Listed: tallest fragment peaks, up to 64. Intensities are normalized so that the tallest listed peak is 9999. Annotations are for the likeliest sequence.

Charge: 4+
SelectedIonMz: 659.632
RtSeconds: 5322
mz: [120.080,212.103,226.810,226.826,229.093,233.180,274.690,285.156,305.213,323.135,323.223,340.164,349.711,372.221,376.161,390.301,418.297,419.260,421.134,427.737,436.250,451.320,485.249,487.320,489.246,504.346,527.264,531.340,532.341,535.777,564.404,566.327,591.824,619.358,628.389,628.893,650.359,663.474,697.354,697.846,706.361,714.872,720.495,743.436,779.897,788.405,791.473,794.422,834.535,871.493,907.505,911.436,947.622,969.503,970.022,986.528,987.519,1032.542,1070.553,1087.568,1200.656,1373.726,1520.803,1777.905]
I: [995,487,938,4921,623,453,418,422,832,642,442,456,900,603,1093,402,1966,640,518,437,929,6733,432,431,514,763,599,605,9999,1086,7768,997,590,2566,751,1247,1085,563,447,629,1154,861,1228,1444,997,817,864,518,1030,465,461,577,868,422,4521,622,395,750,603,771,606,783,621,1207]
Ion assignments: 451.320 [y1] | 564.404 [y2] | 663.474 [y3] | 720.495 [y4] | 834.535 [y5] | 947.622 [y6] | 418.297 [b1] | 532.341 [b2] | 743.436 [b4] | 871.493 [b5] | 986.528 [b6] | 1087.568 [b7] | 1200.656 [b8] | 969.503 [b6-17] | 1070.553 [b7-17] | 390.301 [a1] | 504.346 [a2] | 212.103 [internal NP] | 229.093 [internal NN] | 285.156 [internal LNG] | 340.164 [internal PNQ] | 376.161 [internal NNF] | 489.246 [internal INNF] | 120.080 [imm. F] | 305.213 [tag ion]
Top candidate: (+304.21)-LNPNQDTINNFLLNGVIK(+304.21), 99%
Mods: a TMTpro tag on the N-terminus and a TMTpro tag on K18
Chemical formula: C106[13C]14H197N27[15N]4O34
Monoisotopic mass: 2634.4990 Da
Matched intensity: 52%
From protein: Uncharacterized protein (Bd1184, Q6MNQ6)
Protein positions: 123-140
Residues the ladder does not order: P3-N4, N9-L12

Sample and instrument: organism=Bdellovibrio bacteriovorus HD100. Proteins were digested with trypsin. Recorded on Orbitrap Fusion Lumos.